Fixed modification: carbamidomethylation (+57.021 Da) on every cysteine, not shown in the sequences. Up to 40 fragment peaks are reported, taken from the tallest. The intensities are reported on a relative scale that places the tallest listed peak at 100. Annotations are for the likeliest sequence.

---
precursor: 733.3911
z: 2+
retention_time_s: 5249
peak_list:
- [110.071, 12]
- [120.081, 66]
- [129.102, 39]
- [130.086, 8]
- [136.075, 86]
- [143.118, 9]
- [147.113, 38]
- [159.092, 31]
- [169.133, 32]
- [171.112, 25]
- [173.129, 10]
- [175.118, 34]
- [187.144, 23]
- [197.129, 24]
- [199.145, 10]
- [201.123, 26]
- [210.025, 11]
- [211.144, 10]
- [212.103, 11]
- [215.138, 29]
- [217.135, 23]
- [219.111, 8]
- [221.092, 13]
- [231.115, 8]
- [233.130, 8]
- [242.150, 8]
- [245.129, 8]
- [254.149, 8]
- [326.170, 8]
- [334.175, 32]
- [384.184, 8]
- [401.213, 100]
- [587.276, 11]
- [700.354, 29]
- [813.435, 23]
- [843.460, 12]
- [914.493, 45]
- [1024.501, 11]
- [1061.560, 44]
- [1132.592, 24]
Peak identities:
120.081,Imm-F
136.075,Imm-Y
143.118,int GL-CO
171.112,int GL
175.118,y1
187.144,int TL-CO
197.129,int TL-H2O
215.138,int TL
219.111,int AF
221.092,b2
242.150,int GLA
334.175,b3
384.184,y3-NH3
401.213,y3
587.276,y5
700.354,y6
914.493,y8
1061.560,y9
1132.592,y10
ID: YGLAFTLLADPER (99%)
Mods: none
Theoretical neutral mass: 1464.7613 Da
Share of listed intensity explained: 64%
Backbone bonds with an ion: 8 of 12
Precursor neutral mass: 1464.768 Da

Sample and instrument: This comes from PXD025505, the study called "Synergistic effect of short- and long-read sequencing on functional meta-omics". Sample conditions: organism: human gut metagenome; material: feces; clinical group: healthy; extract: protein fraction from sequential DNA/RNA/protein extraction, in-gel tryptic digest. Proteins were proteolysed with trypsin. Analysis was carried out on Q Exactive HF.